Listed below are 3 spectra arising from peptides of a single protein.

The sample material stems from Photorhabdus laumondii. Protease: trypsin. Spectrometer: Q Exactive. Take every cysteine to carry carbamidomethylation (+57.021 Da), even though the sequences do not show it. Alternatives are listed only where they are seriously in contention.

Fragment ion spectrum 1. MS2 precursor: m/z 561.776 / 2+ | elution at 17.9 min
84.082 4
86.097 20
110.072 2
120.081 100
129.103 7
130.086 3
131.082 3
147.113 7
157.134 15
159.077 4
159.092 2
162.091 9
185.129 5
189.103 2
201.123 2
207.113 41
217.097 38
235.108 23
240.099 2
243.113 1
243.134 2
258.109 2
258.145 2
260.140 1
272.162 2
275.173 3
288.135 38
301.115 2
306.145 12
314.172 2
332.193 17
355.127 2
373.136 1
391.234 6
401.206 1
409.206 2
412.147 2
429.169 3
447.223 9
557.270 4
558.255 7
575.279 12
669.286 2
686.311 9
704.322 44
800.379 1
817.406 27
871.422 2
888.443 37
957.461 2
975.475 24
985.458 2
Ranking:
  FSAIEQDGQK (prob. 99%)
Peak annotations: imm. F (120.081), y6+ (704.322), a2+ (207.113), b2-H2O+ (217.097), y8+ (888.443), y7+ (817.406), y9+ (975.475), b2+ (235.108), imm. L/I (86.097), y3+ (332.193), AI-CO internal (157.134), b3+ (306.145), y5+ (575.279), y4+ (447.223), y6-H2O+ (686.311), y1-H2O+ (129.103), y1+ (147.113), y5-NH3+ (558.255), AI internal (185.129), SA internal (159.077), imm. K-NH3 (84.082), y5-H2O+ (557.270), SA-CO internal (131.082), QDGQ internal (429.169), y2+ (275.173), y1-NH3+ (130.086), y9-H2O+ (957.461), IE internal (243.134), QDG internal (301.115), SAI internal (272.162), y8-NH3+ (871.422), y7++ (409.206), EQD-H2O internal (355.127), EQ-H2O internal (240.099), y2-NH3+ (258.145), EQ internal (258.109), AIE internal (314.172), y7-NH3+ (800.379), SAIE internal (401.206), EQD internal (373.136)

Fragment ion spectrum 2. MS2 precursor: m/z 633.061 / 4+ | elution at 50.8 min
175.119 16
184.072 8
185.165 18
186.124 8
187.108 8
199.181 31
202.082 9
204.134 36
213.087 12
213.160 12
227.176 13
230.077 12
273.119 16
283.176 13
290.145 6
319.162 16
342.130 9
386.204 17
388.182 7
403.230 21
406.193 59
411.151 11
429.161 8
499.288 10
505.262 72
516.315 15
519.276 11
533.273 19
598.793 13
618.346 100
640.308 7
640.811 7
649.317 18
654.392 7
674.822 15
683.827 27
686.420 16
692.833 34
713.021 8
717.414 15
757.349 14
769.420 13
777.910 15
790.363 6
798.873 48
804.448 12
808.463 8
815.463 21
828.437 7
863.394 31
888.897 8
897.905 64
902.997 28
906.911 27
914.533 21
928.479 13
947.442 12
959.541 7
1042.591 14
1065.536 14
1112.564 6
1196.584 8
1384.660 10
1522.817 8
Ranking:
  RPNLFNWHMTSPDESVLVSDGK (prob. 99%)
Peak annotations: y6+ (618.346), y5+ (505.262), b15-H2O++ (897.905), y4+ (406.193), b13++ (798.873), y2+ (204.134), b11++ (692.833), b14++ (863.394), b11-H2O++ (683.827), b15++ (906.911), b8++ (533.273), b10++ (649.317), VL-CO internal (185.165), y3+ (319.162), y7+ (717.414), b8+ (1065.536), b7+ (928.479), b9++ (598.793), PD internal (213.087), b16-H2O++ (947.442), VL internal (213.160), y8+ (804.448), b11+ (1384.660), PDE internal (342.130), y2-H2O+ (186.124), y2-NH3+ (187.108), SPDE internal (429.161), b9+ (1196.584), y4-H2O+ (388.182), b10-H2O++ isotope (640.811), b10-H2O++ (640.308), b13-NH3++ (790.363)
Further peaks fit a co-eluting peptide: NDYDQTHTPMFHQVEGLIIDR (4+, m/z 633.05): y1+ (175.119), b2+ (230.077), y2+ (290.145), y3+ (403.230), y4+ (516.315), y6+ (686.420), y7+ (815.463), y8+ (914.533), y9+ (1042.591)

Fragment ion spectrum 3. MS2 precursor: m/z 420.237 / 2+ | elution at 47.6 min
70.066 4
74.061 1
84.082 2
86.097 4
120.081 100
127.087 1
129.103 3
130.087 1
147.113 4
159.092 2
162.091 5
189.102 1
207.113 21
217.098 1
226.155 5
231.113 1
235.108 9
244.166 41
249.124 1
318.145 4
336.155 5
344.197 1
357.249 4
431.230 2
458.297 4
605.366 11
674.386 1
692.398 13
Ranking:
  FSFTLPK (prob. 99%)
Peak annotations: imm. F (120.081), y2+ (244.166), a2+ (207.113), y6+ (692.398), y5+ (605.366), b2+ (235.108), SFT internal (336.155), y2-H2O+ (226.155), y4+ (458.297), y3+ (357.249), SFT-H2O internal (318.145), imm. P (70.066), imm. L/I (86.097), y1+ (147.113), y1-H2O+ (129.103), imm. K-NH3 (84.082), FT internal (249.124), b2-H2O+ (217.098), FT-H2O internal (231.113), y6-H2O+ (674.386), y1-NH3+ (130.087), imm. T (74.061)

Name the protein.
Outer-membrane lipoprotein carrier protein (lolA, Q7N6E9).

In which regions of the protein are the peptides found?
RPNLFNWHMTSPDESVLVSDGK (64-85), FSAIEQDGQK (161-170), FSFTLPK (188-194).

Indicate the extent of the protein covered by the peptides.
The peptides cover 39 of the 203 residues, i.e. 19%.